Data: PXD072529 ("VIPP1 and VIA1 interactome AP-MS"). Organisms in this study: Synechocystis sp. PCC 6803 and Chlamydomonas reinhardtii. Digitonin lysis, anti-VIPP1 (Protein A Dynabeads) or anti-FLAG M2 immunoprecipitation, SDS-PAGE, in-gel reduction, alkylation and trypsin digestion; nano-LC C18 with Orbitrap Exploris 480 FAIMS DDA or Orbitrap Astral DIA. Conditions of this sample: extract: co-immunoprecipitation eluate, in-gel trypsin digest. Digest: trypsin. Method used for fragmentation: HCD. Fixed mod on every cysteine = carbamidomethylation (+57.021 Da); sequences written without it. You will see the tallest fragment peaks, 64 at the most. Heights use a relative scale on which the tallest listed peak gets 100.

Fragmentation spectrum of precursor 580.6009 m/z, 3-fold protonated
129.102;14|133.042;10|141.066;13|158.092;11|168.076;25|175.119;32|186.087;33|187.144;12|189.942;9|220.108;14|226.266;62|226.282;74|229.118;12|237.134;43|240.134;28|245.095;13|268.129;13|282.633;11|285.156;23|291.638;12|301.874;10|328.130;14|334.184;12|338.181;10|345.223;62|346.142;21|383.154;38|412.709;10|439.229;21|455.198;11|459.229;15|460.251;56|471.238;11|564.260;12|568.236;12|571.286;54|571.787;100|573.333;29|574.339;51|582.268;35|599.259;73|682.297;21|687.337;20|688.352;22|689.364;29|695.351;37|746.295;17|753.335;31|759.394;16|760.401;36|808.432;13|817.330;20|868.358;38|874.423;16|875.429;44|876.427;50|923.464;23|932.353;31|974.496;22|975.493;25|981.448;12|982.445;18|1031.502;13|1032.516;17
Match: VHPM(ox)TLLDAM(ox)CTYR (prob. 0.99)
Precursor error: -1.8 ppm
Share of listed intensity explained: 35%
Backbone bonds with an ion: 11 of 13
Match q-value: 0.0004
Measured neutral mass: 1738.781 Da
Order not shown by the fragments: V1-H2, M4-T5
Ions assigned:
* 599.259 = y4
* 237.134 = b2
* 868.358 = y7-CH4SO
* 695.351 = b6
* 582.268 = b5
* 175.119 = y1
* 932.353 = y7
* 753.335 = y6-CH4SO
* 923.464 = b8
* 682.297 = y5-CH4SO
* 346.142 = PM(ox)T internal
* 439.229 = y3
* 687.337 = PM(ox)TLLD internal
* 817.330 = y6
* 746.295 = y5
* 459.229 = PM(ox)TL internal
* 328.130 = PM(ox)T-H2O internal
* 808.432 = b7
* 291.638 = b5 2+
* 334.184 = b3
* 564.260 = b5-H2O
* 981.448 = y8-CH4SO
* 282.633 = b5-H2O 2+
* 158.092 = y1-NH3
* 133.042 = C(cam) immonium
* 338.181 = y2